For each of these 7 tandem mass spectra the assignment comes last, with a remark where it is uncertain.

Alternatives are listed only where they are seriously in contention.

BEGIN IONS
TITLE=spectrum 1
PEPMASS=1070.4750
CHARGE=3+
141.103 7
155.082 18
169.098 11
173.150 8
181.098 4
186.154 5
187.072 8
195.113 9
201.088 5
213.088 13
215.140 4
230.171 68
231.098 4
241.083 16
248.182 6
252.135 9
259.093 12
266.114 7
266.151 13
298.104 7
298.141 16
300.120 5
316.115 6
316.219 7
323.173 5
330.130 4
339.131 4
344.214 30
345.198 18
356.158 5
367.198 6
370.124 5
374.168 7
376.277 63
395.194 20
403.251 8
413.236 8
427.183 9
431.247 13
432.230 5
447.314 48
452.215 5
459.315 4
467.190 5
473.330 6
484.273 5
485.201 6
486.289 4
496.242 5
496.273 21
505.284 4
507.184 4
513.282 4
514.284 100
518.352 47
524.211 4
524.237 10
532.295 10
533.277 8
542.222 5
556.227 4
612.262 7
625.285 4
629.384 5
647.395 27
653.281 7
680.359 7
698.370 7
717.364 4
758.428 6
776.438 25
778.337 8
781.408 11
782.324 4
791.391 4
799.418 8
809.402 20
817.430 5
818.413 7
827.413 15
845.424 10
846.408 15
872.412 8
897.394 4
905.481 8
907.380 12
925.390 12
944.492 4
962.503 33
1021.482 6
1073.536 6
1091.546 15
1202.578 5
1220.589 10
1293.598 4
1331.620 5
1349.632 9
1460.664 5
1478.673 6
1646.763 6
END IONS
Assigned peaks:
- 514.284: b3-H3PO4
- 230.171: cleaved tag
- 376.277: y1
- 447.314: y2
- 518.352: y3
- 962.503: y7
- 344.214: b1
- 647.395: y4
- 776.438: y5
- 395.194: internal PPAE
- 155.082: internal GP
- 298.141: internal PAE
- 241.083: internal EE-H2O
- 827.413: b6-H3PO4
- 1091.546: y8
- 266.151: internal PPA
- 213.088: internal PD
- 431.247: b2
- 925.390: b6
- 907.380: b6-H2O
- 259.093: internal EE
- 169.098: internal PA
- 1220.589: y9
- 524.237: internal PPAEE
- 252.135: internal GPP
- 1349.632: y10
- 195.113: internal PP
- 427.183: internal PAEE
- 905.481: y6
- 872.412: y14++
- 187.072: internal EG
- 413.236: b2-H2O
- 403.251: a2
- 778.337: b5-H2O
- 653.281: internal PPAEEE
- 298.104: internal EEG-H2O
- 141.103: internal PA-CO
- 612.262: b3
- 316.219: a1
- 698.370: b5-H3PO4
- 1646.763: y13
- 1073.536: y8-H2O
- 485.201: internal PDSGQ
- 758.428: y5-H2O
- 1478.673: y11
- 316.115: internal EEG
- 1202.578: y9-H2O
- 300.120: internal PDS
- 1331.620: y10-H2O
- 629.384: y4-H2O
- 201.088: internal AE
- 323.173: internal GPPA
- 542.222: internal PDSGQG
- 1460.664: y11-H2O
- 330.130: internal AEE
- 897.394: a6
- 556.227: internal PAEEE
- 231.098: internal EE-CO
- 944.492: y7-H2O
What it could be:
1. [TMT6plex]-NST[Phospho]PSEPDSGQGPPAEEEEGEEEAAK[TMT6plex] (good)
2. [TMT6plex]-NSTPS[Phospho]EPDSGQGPPAEEEEGEEEAAK[TMT6plex] (speculative)
3. [TMT6plex]-NS[Phospho]TPSEPDSGQGPPAEEEEGEEEAAK[TMT6plex] (speculative)
Mods: a TMT 6/10/11-plex tag on the N-terminus, phosphorylation on T3 and a TMT 6/10/11-plex tag on K26; Protein: Hepatoma-derived growth factor (Hdgf, P51859); Species: Mus musculus

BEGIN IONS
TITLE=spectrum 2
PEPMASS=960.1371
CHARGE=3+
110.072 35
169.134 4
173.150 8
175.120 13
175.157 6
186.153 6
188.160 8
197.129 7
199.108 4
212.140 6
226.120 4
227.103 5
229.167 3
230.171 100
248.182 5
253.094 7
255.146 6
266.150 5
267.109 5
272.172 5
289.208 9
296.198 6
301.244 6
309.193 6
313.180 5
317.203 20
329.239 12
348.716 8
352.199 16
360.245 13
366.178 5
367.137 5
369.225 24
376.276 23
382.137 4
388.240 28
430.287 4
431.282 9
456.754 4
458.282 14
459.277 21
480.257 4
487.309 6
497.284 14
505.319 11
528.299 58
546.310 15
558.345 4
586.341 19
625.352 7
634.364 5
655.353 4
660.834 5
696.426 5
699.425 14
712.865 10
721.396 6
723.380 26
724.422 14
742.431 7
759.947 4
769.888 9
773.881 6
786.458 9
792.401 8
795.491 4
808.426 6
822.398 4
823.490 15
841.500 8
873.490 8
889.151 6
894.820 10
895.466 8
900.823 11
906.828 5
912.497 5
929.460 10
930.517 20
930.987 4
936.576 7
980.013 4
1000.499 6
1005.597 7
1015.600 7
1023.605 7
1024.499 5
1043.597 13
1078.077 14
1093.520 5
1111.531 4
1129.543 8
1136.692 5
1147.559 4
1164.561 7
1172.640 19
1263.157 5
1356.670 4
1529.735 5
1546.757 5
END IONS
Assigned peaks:
- 230.171: cleaved tag
- 110.072: imm. H
- 723.380: y6
- 369.225: y3
- 930.517: b7
- 1172.640: b9
- 586.341: b3
- 352.199: y3-NH3
- 699.425: b4
- 497.284: y4
- 458.282: b2
- 175.120: y1
- 1043.597: b8
- 329.239: b1
- 929.460: y8-H3PO4
- 712.865: b11++
- 786.458: b5
- 769.888: b12++
- 792.401: y7-H3PO4
- 1129.543: y10-H3PO4
- 873.490: b6
- 1015.600: a8
- 301.244: a1
- 1000.499: y9-H3PO4
- 255.146: y2-NH3
- 912.497: b7-H2O
- 272.172: y2
- 367.137: internal HDN
- 1356.670: y12-H3PO4
- 558.345: a3
- 480.257: y4-NH3
- 382.137: internal EHD
- 430.287: a2
- 655.353: b10++
What it could be:
1. [TMT6plex]-VEQLSSGLEHDNLEAHS[Phospho]PEQPPR (good)
Mods: a TMT 6/10/11-plex tag on the N-terminus and phosphorylation on S17; Protein: Pyridoxal-dependent decarboxylase domain-containing protein 1 (Pdxdc1, Q99K01); Species: Mus musculus

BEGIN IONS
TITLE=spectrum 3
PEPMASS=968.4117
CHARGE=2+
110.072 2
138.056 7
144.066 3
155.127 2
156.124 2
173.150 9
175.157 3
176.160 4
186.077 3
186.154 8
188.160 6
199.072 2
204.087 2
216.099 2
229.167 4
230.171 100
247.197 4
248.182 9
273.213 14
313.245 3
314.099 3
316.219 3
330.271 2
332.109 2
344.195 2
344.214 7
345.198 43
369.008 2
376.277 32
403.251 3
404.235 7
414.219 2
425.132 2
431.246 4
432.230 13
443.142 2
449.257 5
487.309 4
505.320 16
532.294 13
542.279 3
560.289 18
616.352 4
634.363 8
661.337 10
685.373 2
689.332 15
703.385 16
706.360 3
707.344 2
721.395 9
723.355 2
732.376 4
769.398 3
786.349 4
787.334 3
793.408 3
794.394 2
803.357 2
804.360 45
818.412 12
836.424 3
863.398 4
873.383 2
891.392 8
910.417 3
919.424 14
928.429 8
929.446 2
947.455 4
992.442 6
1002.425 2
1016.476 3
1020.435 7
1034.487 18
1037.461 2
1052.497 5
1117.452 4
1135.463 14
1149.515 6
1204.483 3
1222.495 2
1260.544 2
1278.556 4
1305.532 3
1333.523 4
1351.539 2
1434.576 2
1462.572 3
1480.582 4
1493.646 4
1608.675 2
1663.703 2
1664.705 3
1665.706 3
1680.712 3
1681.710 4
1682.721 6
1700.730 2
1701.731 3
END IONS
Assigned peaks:
- 230.171: cleaved tag
- 804.360: b5
- 345.198: b1
- 376.277: y1
- 1034.487: y7-H3PO4
- 560.289: b3
- 505.320: y2
- 703.385: y4-H3PO4
- 689.332: b4
- 1135.463: b8
- 919.424: precursor-H3PO4++
- 432.230: b2
- 532.294: a3
- 818.412: y5-H3PO4
- 661.337: a4
- 634.363: y3
- 891.392: b6
- 404.235: a2
- 1020.435: b7
- 992.442: a7
- 1149.515: y8-H3PO4
- 1117.452: b8-H2O
- 786.349: b5-H2O
- 1333.523: b10-H3PO4
- 947.455: y6-H3PO4
- 1278.556: y9-H3PO4
- 487.309: y2-H2O
- 1493.646: y11-H3PO4
- 616.352: y3-H2O
- 863.398: a6
- 1204.483: b9-H3PO4
- 1462.572: b11-H3PO4
- 542.279: b3-H2O
- 314.099: internal EDS-H2O
- 787.334: b5-NH3
- 873.383: b6-H2O
- 1002.425: b7-H2O
- 216.099: internal SQ
- 414.219: b2-H2O
- 332.109: internal EDS
What it could be:
1. [TMT6plex]-N[Deamidated]SQEDSEDS[Phospho]EEK[TMT6plex] (good)
Mods: a TMT 6/10/11-plex tag on the N-terminus, deamidation on N1, phosphorylation on S9 and a TMT 6/10/11-plex tag on K12; Protein: Nuclear ubiquitous casein and cyclin-dependent kinase substrate 1 (Nucks1, Q80XU3); Species: Mus musculus

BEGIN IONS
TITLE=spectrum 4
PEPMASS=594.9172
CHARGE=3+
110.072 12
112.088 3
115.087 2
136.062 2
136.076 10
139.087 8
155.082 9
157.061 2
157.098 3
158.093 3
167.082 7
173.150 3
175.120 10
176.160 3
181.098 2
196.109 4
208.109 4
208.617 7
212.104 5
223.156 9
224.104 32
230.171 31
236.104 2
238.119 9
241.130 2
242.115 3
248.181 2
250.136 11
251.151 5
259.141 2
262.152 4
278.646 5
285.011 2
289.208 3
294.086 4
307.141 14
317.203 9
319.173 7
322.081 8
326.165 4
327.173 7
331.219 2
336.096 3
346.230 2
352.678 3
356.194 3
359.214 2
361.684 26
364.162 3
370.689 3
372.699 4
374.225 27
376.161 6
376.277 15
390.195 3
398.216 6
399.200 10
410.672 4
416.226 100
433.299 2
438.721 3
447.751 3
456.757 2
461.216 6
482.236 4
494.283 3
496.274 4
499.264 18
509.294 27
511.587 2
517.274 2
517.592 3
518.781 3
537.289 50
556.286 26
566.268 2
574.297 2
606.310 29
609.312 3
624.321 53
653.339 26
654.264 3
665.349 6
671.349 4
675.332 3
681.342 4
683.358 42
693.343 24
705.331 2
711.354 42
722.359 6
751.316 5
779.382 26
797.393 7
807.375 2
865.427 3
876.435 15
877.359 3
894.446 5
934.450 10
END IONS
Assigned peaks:
- 416.226: y4
- 624.321: b4
- 537.289: b3
- 711.354: b5
- 683.358: a5
- 224.104: internal SPG-H2O
- 230.171: cleaved tag
- 606.310: b4-H2O
- 374.225: b2
- 509.294: a3
- 653.339: y7-H3PO4
- 556.286: y6-H3PO4
- 693.343: b5-H2O
- 499.264: y5-H3PO4
- 250.136: y5-H3PO4++
- 136.076: imm. Y
- 934.450: b8-H3PO4
- 175.120: y1
- 399.200: y4-NH3
- 155.082: internal PG
- 317.203: b1
- 322.081: internal PGS[Phospho]
- 327.173: y7-H3PO4++
- 319.173: y3
- 208.617: y4++
- 398.216: y4-H2O
- 376.161: y7++
- 751.316: y7
- 278.646: y6-H3PO4++
- 410.672: y8-H3PO4++
- 262.152: y2
- 242.115: internal SPG
- 877.359: y9-H3PO4
- 865.427: b7
- 654.264: y6
- 336.096: internal PGT[Phospho]
- 112.088: imm. R-NH3
- 289.208: a1
- 158.093: y1-NH3
- 346.230: a2
What it could be:
1. [TMT6plex]-SGYSSPGS[Phospho]PGT[Phospho]PGSR (firm)
Mods: a TMT 6/10/11-plex tag on the N-terminus, phosphorylation on S8 and phosphorylation on T11; Protein: Microtubule-associated protein tau (Mapt, P10637); Species: Mus musculus

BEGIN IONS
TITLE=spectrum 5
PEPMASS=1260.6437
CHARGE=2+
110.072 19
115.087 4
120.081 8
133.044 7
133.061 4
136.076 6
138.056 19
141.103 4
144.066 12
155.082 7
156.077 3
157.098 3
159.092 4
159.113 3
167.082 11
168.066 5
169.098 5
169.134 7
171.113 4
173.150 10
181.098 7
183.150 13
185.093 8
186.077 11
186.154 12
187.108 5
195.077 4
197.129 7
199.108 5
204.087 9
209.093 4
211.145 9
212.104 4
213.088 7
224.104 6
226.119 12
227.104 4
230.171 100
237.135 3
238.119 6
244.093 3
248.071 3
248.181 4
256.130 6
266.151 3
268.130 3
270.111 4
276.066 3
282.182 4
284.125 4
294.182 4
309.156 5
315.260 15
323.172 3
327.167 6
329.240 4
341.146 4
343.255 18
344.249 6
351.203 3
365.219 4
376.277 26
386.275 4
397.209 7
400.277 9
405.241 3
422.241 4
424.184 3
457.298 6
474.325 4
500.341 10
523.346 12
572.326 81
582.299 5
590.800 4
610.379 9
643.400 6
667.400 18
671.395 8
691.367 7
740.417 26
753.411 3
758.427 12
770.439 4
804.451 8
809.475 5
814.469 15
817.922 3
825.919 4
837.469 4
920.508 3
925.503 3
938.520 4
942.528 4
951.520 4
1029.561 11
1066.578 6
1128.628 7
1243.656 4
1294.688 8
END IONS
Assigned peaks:
- 230.171: cleaved tag
- 572.326: b4
- 740.417: b6-H2O
- 376.277: y1
- 343.255: b1
- 667.400: y4
- 315.260: a1
- 814.469: y5
- 523.346: y2
- 758.427: b6
- 1029.561: y7
- 610.379: y3
- 400.277: b2
- 671.395: b5
- 120.081: imm. F
- 1294.688: b11-H3PO4
- 1128.628: y8
- 457.298: b3
- 1066.578: b9-H3PO4
- 643.400: a5
- 1243.656: y9
- 942.528: y6
- 837.469: b7-H2O
- 938.520: b8-H3PO4
- 925.503: y6-NH3
What it could be:
1. [TMT6plex]-LGGDVSPT[Phospho]QIDVSQFGSFK[TMT6plex] (fair)
2. [TMT6plex]-LGGDVS[Phospho]PTQIDVSQFGSFK[TMT6plex] (speculative)
Protein: Microtubule-associated protein 1B (Map1b, P14873); Species: Mus musculus

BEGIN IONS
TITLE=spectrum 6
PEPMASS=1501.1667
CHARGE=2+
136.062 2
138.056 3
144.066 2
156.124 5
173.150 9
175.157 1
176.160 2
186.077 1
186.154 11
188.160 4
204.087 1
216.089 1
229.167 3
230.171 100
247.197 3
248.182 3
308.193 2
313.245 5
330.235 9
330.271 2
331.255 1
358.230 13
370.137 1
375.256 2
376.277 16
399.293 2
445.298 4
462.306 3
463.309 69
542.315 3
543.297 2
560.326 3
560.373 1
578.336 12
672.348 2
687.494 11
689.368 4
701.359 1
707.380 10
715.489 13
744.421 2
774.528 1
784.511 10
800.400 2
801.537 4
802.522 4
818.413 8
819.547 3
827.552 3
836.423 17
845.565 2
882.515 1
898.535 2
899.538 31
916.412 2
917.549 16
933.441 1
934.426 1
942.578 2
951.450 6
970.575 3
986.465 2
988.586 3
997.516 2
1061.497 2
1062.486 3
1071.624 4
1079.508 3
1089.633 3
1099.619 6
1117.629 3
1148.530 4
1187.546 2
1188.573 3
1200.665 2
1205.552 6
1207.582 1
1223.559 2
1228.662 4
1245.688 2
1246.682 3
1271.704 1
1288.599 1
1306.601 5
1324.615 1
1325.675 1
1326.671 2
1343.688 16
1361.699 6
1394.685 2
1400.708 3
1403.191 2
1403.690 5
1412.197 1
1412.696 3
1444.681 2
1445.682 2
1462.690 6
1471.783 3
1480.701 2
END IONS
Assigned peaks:
- 230.171: cleaved tag
- 463.309: y2
- 899.538: b4-H3PO4
- 836.423: y5
- 1343.688: b8-H3PO4
- 376.277: y1
- 358.230: b1
- 715.489: b2
- 578.336: y3
- 687.494: a2
- 707.380: y4
- 784.511: b3-H3PO4
- 330.235: a1
- 818.413: y5-H2O
- 1462.690: y12-H3PO4
- 1205.552: y9-H3PO4
- 1099.619: b6-H3PO4
- 951.450: y6
- 1306.601: y10-H3PO4
- 689.368: y4-H2O
- 1148.530: y8-H3PO4
- 1228.662: b7-H3PO4
- 445.298: y2-H2O
- 970.575: b5-H3PO4
- 560.326: y3-H2O
- 1400.708: b9-H3PO4
- 1079.508: y7
- 1062.486: y7-NH3
- 997.516: b4
- 1061.497: y7-H2O
- 933.441: y6-H2O
- 934.426: y6-NH3
What it could be:
1. [TMT6plex]-QK[TMT6plex]S[Phospho]DAEEDGVTGS[Phospho]QDEEDSK[TMT6plex] (fair)
2. [TMT6plex]-QK[TMT6plex]S[Phospho]DAEEDGVT[Phospho]GSQDEEDSK[TMT6plex] (speculative)
Protein: Calnexin (Canx, P35564); Species: Mus musculus

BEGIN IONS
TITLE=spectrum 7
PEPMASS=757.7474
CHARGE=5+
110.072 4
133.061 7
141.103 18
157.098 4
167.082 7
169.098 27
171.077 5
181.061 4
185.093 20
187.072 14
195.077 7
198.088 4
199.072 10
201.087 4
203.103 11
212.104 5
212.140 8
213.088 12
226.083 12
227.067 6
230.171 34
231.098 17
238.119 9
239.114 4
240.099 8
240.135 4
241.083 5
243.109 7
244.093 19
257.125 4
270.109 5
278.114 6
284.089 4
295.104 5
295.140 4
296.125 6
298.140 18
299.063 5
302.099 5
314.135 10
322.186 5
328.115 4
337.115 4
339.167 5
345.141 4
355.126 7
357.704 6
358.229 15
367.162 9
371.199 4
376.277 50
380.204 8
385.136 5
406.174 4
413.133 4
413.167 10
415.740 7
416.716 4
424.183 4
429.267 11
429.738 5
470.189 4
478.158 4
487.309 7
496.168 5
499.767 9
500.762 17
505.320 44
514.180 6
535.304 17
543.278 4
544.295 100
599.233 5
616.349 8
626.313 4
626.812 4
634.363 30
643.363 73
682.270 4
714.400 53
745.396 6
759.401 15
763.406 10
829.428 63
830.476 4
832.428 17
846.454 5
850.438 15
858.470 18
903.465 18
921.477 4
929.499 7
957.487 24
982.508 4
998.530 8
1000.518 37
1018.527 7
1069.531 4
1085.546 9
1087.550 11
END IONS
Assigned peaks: -
What it could be: no peptide assigned

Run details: The analysed material came from Mus musculus. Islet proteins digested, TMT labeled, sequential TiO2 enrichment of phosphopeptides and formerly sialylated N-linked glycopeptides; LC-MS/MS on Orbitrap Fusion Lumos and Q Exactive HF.